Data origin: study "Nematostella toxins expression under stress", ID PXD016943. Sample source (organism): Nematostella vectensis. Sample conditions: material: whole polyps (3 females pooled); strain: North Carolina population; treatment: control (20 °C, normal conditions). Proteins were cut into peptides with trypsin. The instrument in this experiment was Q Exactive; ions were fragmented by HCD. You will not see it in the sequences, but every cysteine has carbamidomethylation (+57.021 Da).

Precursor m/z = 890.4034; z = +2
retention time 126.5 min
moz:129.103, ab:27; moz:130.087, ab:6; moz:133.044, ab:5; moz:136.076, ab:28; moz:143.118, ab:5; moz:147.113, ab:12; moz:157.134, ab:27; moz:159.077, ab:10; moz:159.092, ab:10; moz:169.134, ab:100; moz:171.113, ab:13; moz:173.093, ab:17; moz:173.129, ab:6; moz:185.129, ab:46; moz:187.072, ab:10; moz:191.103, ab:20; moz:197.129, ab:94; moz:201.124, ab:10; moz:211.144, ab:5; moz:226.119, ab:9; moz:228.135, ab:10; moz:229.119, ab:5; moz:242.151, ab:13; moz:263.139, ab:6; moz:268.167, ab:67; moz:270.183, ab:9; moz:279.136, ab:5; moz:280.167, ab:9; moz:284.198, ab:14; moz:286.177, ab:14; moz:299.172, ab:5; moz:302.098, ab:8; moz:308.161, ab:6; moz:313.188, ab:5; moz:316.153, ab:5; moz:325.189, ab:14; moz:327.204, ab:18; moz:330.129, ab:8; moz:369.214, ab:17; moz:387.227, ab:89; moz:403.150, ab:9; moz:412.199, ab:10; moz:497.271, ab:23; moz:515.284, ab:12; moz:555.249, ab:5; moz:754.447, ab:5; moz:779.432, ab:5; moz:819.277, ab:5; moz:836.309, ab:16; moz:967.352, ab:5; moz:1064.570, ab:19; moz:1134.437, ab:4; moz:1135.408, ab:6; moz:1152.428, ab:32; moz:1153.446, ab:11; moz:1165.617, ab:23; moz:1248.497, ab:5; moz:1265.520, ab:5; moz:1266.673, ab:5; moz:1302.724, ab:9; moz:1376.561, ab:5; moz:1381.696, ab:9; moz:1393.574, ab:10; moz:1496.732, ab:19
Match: DADTGDNFMNAIQPVAT
Estimated confidence: 99%
Other candidates: none close
Modifications: none; Formula: C74H114N20O29S; Calculated mass: 1778.7781 Da; Intensity explained: 38%; Backbone bonds with an ion: 9 of 16; Protein: Purple acid phosphatase (NEMVEDRAFT_v1g208279, A7S863); Location: 184-200; Organism: Nematostella vectensis; Neutral mass: 1778.792 Da; Order not shown by the fragments: D1-A2, G5-F8, N10-A11, P14-V15, A16-T17
Fragment assignments: 191.103 -> y2+, 387.227 -> y4+, 515.284 -> y5+, 187.072 -> b2+, 302.098 -> b3+, 403.150 -> b4+, 836.309 -> b8+, 967.352 -> b9+, 1152.428 -> b11+, 1265.520 -> b12+, 1393.574 -> b13+, 173.093 -> y2-H2O+, 369.214 -> y4-H2O+, 497.271 -> y5-H2O+, 819.277 -> b8-NH3+, 1135.408 -> b11-NH3+, 1248.497 -> b12-NH3+, 1376.561 -> b13-NH3+, 159.077 -> a2+, 268.167 -> int PVA, 299.172 -> int NAI, 313.188 -> int AIQ, 325.189 -> int QPV